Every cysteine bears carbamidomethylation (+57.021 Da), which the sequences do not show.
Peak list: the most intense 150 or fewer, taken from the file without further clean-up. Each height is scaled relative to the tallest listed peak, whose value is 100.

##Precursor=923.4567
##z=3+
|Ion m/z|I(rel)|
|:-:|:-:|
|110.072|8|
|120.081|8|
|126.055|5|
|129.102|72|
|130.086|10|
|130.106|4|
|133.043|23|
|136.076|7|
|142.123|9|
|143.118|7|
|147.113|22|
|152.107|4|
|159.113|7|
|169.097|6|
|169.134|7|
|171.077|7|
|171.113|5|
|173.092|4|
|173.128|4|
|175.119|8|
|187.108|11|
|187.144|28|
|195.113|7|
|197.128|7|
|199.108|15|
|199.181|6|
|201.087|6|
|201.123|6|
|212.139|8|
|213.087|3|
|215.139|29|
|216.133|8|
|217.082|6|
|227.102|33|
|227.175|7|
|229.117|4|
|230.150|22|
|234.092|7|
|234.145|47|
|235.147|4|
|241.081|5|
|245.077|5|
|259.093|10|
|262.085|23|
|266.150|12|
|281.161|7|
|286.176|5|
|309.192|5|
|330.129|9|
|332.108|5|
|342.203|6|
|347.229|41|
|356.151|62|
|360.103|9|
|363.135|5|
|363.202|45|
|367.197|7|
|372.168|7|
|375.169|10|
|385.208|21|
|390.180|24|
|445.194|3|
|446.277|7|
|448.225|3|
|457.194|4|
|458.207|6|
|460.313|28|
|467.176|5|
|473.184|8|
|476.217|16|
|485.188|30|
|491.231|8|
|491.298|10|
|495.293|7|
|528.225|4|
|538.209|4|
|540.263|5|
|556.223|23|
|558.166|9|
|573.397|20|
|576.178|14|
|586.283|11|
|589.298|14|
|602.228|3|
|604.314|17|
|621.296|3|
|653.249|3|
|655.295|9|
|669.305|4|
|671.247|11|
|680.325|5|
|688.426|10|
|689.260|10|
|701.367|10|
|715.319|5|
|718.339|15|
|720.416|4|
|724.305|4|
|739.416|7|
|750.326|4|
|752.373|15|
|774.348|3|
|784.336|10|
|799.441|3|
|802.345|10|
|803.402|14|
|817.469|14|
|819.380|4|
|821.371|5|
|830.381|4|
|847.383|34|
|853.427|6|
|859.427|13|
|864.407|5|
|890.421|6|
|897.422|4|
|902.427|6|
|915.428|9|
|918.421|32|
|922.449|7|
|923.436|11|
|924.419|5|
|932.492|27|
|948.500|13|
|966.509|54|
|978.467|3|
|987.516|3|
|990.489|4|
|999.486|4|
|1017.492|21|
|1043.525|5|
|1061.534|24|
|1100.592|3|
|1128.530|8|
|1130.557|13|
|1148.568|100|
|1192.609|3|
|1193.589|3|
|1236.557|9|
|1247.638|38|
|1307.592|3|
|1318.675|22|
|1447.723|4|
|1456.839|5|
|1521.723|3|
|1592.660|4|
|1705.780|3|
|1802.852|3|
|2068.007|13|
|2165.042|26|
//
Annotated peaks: 147.113 is y1 +K, 234.145 is y2 +S, 347.229 is y3 +L, 460.313 is y4 +L, 573.397 is y5 +L, 688.426 is y6 +D, 817.469 is y7 +E, 932.492 is y8 +D, 1061.534 is y9 +E, 1148.568 is y10 +S, 1247.638 is y11 +V, 1318.675 is y12 +A, 1447.723 is y13 +E, 1802.852 is y16 +PEE, 2068.007 is y19 +PPA, 2165.042 is y20 +P, 215.139 is b2 +LT, 375.169 is b3 +C, 476.217 is b4 +T, 604.314 is b5 +K, 701.367 is b6 +P, 966.509 is b9 +PPA, 1192.609 is b11 +PE, 1521.723 is b14 +EEA, 129.102 is y1-H2O, 130.086 is y1-NH3, 216.133 is y2-H2O, 1043.525 is y9-H2O, 1130.557 is y10-H2O, 197.128 is b2-H2O, 458.207 is b4-H2O, 948.500 is b9-H2O, 187.144 is a2, 448.225 is a4, 143.118 is AV-CO internal, 159.113 is VS-CO internal, 169.097 is PA internal, 171.113 is AV internal, 173.092 is EA-CO internal, 173.128 is LS-CO internal, 187.108 is VS internal, 195.113 is PP internal, 199.108 is PE-CO internal, 199.181 is LL-CO internal, 201.087 is EA internal, 201.123 is LS internal, 212.139 is TK-H2O internal, 217.082 is SE internal, 227.102 is PE internal, 227.175 is LL internal, 229.117 is DL internal, 230.150 is TK internal, 234.092 is TC-CO internal, 241.081 is EE-H2O internal, 245.077 is ED internal, 259.093 is EE internal, 262.085 is TC internal, 266.150 is PPA internal, 330.129 is EEA internal, 332.108 is SED internal, 342.203 is DLL internal, 360.103 is DED internal, 363.135 is TCT internal, 363.202 is PPPA internal, 372.168 is CTK-H2O internal, 390.180 is CTK internal, 473.184 is DEDL internal, 485.188 is PEEE internal, 491.231 is TCTK internal, 556.223 is PEEEA internal, 589.298 is PPPAPE internal, 655.295 is PEEEAV internal, 133.043 is immonium C(cam), 130.106 is y1-H2O isotope, 235.147 is y2 isotope
Match: LTCTKPPPAPEEEAVSEDEDLLLSK
ID confidence: 99%
Runners-up: n/a
Elemental formula: C119H194N28O45S
Calculated mass: 2767.3474 Da
Error: +0.3 ppm
Intensity explained: 66%
Cleavages seen: 20 of 24
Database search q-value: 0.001
Order not shown by the fragments: L1-T2, P7-A9, P10-E11

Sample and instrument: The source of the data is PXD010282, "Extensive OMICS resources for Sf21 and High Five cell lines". The study's record names Spodoptera frugiperda and Trichoplusia ni. The sample: strain: Sf21; material: cells; extract: tryptic peptides, high pH reversed-phase prefractionated; method: MaxQuant Andromeda peak list, HCD FTMS. Cleavage enzyme: trypsin. The peak lists were processed by MaxQuant, which moves fragments of known charge to their 1+ m/z.